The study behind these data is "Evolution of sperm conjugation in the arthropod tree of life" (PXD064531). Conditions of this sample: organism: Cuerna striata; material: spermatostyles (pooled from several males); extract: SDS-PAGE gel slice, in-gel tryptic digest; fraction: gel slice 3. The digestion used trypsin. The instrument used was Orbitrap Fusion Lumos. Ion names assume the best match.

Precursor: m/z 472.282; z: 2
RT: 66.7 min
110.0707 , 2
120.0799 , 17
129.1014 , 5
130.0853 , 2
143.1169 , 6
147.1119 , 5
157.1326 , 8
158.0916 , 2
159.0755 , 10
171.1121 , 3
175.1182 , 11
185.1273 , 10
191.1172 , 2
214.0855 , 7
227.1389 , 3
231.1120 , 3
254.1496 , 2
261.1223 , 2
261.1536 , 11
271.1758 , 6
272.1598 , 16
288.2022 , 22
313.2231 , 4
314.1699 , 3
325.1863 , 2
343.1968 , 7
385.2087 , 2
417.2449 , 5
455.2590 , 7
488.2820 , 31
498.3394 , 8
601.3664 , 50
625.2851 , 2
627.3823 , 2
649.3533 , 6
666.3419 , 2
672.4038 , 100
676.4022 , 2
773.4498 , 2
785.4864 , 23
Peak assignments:
175.1182,y1 +R
288.2022,y2 +L
417.2449,y3 +E
488.2820,y4 +A
601.3664,y5 +I
672.4038,y6 +A
785.4864,y7 +I
159.0755,b2 +SA
272.1598,b3 +I
343.1968,b4 +A
158.0916,y1-17
271.1758,y2-17
254.1496,b3-18
325.1863,b4-18
157.1326,internal-AI-28
185.1273,internal-AI
314.1699,internal-IAE
385.2087,internal-AIAE
Proposed sequence: SAIAIAELR (0.99)
Monoisotopic mass: 942.5498 Da
Share of listed intensity explained: 75%
Backbone bonds with an ion: 7 of 8
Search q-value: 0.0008